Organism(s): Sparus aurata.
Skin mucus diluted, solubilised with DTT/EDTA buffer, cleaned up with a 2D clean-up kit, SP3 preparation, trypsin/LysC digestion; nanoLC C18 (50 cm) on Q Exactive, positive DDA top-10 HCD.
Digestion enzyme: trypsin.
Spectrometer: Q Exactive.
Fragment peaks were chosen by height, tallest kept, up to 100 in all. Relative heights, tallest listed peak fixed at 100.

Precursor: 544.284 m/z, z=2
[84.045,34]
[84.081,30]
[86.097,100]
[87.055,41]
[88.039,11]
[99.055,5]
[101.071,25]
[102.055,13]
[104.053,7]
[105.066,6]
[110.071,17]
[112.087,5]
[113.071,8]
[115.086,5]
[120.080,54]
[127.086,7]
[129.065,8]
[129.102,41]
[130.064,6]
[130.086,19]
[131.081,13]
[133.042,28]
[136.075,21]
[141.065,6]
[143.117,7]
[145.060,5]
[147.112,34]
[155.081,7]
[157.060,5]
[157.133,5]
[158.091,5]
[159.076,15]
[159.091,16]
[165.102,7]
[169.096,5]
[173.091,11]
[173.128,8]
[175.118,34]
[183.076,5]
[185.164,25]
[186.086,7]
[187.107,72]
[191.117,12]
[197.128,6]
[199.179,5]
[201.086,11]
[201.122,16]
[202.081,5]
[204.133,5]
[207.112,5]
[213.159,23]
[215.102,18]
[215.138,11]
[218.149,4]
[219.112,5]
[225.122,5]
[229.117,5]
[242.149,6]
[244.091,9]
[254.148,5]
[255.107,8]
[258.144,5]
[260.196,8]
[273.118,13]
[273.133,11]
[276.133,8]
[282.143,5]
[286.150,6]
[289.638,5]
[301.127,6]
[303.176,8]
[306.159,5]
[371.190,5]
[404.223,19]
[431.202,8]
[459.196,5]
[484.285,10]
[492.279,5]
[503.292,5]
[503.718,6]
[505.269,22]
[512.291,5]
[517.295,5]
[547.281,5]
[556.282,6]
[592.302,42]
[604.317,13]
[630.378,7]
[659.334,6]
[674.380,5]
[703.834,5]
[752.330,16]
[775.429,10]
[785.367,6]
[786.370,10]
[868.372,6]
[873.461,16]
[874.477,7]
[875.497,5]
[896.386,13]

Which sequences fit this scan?
1) DVDQLQEIK - confident

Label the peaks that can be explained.
147.112 [y1], 260.196 [y2], 517.295 [y4], 630.378 [y5], 873.461 [y7], 215.102 [b2], 129.102 [y1-H2O], 130.086 [y1-NH3], 88.039 [a1], 187.107 [a2], 371.190 [internal-LQE], 84.045 [immonium E-H2O], 84.081 [immonium K-NH3], 86.097 [immonium L/I], 101.071 [immonium Q], 102.055 [immonium E]
Likely co-fragmented peptide: ASNWFQGSC(cam)STTQR, charge 3, m/z 543.91; its peaks: 159.076 [b2], 175.118 [y1], 273.118 [b3], 303.176 [y2], 404.223 [y3], 459.196 [b4], 505.269 [y4], 592.302 [y5], 752.330 [y6], 896.386 [y8]